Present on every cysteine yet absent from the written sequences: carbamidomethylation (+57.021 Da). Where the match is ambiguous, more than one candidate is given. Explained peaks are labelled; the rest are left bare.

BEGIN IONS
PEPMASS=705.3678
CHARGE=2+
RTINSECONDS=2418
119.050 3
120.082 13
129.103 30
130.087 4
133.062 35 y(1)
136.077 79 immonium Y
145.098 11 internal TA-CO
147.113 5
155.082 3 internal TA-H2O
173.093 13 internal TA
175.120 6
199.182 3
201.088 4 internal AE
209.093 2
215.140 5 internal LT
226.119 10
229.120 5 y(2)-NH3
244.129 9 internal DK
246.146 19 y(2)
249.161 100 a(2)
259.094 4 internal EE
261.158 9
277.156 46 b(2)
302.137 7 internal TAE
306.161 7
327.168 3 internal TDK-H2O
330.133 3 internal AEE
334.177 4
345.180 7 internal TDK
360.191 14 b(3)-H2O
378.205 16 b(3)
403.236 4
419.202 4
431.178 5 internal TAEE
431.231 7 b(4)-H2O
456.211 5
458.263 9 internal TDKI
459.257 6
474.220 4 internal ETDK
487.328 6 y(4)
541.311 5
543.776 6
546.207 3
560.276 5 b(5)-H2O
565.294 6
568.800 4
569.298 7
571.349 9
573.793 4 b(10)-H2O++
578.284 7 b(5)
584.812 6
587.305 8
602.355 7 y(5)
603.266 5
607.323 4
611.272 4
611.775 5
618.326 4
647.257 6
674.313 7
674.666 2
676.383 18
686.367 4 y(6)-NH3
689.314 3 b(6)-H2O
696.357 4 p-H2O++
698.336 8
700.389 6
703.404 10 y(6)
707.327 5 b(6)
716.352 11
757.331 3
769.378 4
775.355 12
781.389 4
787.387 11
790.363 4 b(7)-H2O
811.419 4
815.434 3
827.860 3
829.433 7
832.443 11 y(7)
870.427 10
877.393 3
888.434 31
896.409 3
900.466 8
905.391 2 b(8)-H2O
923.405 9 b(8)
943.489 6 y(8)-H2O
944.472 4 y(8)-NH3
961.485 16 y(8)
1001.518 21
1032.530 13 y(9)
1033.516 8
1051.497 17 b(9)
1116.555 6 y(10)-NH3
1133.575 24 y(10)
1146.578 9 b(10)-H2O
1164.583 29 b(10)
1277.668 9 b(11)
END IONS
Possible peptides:
* YLTAEETDKIIN, probability 99%
Mods: none | Elemental formula: C62H100N14O23 | Mass error: +8.8 ppm | Share of listed intensity explained: 62% | Backbone bonds with an ion: 10 of 11 | Taxon: Homo sapiens | Residues the ladder does not order: Y1-L2

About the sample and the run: This one is from Homo sapiens. Fragmentation mode: HCD.